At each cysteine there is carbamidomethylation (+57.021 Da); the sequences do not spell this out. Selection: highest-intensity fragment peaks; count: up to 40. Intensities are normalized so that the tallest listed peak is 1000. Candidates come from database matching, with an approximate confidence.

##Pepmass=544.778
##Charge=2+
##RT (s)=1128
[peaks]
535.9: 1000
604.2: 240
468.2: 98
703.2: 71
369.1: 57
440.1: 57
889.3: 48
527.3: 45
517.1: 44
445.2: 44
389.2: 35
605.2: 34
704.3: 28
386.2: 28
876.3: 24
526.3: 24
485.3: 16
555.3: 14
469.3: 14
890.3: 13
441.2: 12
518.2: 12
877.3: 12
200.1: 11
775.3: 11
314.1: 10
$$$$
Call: QAWVSQGGGAK, firm, 99%
Mods: none
Elemental formula: C47H73N15O15
Bonds covered: 5 of 10
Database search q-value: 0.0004
Neutral mass: 1087.541 Da
Order not fixed by the main ion series: Q1-A2, G7-K11
Interpreted peaks: 389.2 -> y5, 517.1 -> y6 +Q, 604.2 -> y7 +S, 703.2 -> y8 +V, 889.3 -> y9 +W, 445.2 -> y9(2+), 386.2 -> b3 +QAW, 369.1 -> b3-NH3, 468.2 -> b4-NH3, 535.9 -> parent-H2O(2+), 469.3 -> b4-NH3 13C, 518.2 -> y6 13C, 605.2 -> y7 13C, 704.3 -> y8 13C, 890.3 -> y9 13C

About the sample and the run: Experimental condition: run type: standard; material: synthetic tryptic peptide pool. Instrument: Orbitrap Fusion ETD; fragmentation: CID. The fragment scans are low resolution (about ±0.5 m/z). Sample: chemically synthesised peptides.